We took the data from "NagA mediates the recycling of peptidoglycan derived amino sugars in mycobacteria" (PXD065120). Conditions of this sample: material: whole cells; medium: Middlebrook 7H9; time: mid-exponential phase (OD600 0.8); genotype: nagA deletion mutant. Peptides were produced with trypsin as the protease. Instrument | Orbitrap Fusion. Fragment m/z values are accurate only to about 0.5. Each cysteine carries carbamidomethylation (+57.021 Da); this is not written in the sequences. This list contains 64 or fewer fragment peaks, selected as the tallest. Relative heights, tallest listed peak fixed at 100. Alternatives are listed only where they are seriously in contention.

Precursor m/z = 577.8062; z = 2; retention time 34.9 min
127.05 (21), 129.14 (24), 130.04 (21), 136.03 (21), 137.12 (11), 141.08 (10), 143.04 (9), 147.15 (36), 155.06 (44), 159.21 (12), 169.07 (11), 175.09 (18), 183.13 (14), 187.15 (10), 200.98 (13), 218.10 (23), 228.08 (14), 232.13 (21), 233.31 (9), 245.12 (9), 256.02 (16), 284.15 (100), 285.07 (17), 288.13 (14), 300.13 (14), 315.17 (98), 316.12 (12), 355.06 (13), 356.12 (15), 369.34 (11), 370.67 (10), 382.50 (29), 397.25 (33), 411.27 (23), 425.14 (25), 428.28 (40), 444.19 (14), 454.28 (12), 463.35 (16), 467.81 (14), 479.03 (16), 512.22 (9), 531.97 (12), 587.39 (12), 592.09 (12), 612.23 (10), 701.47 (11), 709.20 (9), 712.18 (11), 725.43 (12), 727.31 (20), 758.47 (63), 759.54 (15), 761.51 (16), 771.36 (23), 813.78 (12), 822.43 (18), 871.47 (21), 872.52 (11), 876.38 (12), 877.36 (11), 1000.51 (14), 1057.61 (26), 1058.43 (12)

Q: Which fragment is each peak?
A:
- y1, 147.15
- y2, 218.10
- y3, 315.17
- y4, 428.28
- y7, 701.47
- y8, 758.47
- y9, 871.47
- y10, 1000.51
- y11, 1057.61
- b2, 155.06
- b3, 284.15
- b4, 397.25
- b5, 454.28
- b7, 612.23
- b8, 727.31
- y1-H2O, 129.14
- y4-NH3, 411.27
- b9-H2O, 822.43
- a2, 127.05
- a3, 256.02
- y8 13C, 759.54
- y9 13C, 872.52
- y11 13C, 1058.43

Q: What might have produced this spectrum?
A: PGELGGTDLPAK, 99%

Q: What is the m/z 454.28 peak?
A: The ion at m/z 454.28 is b5, corresponding to the first 5 residues (PGELG), charge 1+.

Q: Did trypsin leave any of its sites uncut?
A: It has none.

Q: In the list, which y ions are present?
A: y1, y2, y3, y4, y7, y8, y9, y10 and y11.

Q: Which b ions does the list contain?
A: b2, b3, b4, b5, b7 and b8.